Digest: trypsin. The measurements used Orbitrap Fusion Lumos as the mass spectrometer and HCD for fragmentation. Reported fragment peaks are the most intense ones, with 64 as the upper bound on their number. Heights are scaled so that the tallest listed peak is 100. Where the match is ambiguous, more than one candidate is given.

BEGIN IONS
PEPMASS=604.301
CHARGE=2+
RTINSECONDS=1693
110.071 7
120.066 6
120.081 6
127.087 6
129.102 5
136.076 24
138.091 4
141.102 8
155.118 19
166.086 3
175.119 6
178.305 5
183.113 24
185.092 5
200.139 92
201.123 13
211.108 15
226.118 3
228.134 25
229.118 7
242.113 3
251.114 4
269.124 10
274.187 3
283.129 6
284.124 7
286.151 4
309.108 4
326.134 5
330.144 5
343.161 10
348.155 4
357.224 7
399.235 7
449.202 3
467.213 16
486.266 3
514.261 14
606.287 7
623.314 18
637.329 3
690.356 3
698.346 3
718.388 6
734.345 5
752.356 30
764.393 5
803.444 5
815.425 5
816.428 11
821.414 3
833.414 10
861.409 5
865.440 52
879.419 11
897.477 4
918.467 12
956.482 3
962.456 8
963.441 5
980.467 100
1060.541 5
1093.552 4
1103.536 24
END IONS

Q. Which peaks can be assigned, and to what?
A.
120.066	y1 +T
283.129	y2 +Y
467.213	y4 +PS
623.314	y5 +R
752.356	y6 +E
865.440	y7 +I
980.467	y8 +D
1093.552	y9 +L
228.134	b2 +NL
343.161	b3 +D
449.202	y4-H2O
606.287	y5-NH3
734.345	y6-H2O
962.456	y8-H2O
963.441	y8-NH3
211.108	b2-NH3
326.134	b3-NH3
821.414	b7-NH3
200.139	a2
185.092	internal-PS
201.123	internal-LD-CO
229.118	internal-LD
286.151	internal-ER
330.144	internal-PSY-H2O
348.155	internal-PSY
399.235	internal-IER
514.261	internal-DIER
136.076	Y immonium

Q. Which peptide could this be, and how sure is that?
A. NLDIERPSYT
How sure: firm, 99%
Lower-ranked matches: none

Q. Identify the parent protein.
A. Tubulin alpha chain (O3P69_000654, A0AAW0URJ6), residues 216 to 225; the same sequence is also encoded elsewhere (other genes: 2).

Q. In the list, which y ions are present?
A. y1, y2, y4, y5, y6, y7, y8 and y9.